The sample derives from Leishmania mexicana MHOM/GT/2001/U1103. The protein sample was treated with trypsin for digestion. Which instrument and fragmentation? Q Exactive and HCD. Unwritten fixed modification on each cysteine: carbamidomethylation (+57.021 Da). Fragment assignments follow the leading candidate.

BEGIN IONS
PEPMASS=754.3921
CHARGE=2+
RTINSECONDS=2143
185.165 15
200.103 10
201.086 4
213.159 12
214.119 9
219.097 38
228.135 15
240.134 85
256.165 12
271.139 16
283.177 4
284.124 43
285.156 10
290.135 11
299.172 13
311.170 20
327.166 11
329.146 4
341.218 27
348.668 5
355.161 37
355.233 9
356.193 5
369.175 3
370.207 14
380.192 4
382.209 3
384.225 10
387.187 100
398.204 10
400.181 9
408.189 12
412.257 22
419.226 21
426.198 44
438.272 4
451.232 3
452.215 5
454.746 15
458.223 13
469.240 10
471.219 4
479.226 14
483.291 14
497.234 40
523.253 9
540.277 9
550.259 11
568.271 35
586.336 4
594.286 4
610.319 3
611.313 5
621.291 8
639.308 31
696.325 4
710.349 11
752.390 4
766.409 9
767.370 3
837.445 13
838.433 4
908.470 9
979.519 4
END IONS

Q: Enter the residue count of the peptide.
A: 17 amino acid residues.

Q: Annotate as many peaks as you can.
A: 219.10 y2; 290.14 y3; 387.19 y4; 458.22 y5; 213.16 b2; 341.22 b3; 412.26 b4; 483.29 b5; 766.41 b8; 837.45 b9; 979.52 b11; 201.09 y2-H2O; 369.18 y4-H2O; 185.17 a2; 214.12 AAA internal; 240.13 AAP internal; 271.14 QAA internal; 284.12 PAD internal; 285.16 AAAA internal; 299.17 VQA internal; 311.17 AAPA internal; 329.15 ADAA internal; 355.16 APAD internal; 370.21 VQAA internal; 426.20 PADAA internal; 497.23 PADAAA internal

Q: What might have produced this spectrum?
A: IVQAAPADAAAAAPAAE
Probability: 99%

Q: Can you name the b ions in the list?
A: b2, b3, b4, b5, b8, b9 and b11.

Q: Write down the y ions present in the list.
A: y2, y3, y4 and y5.

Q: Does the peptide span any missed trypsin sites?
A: Zero missed sites.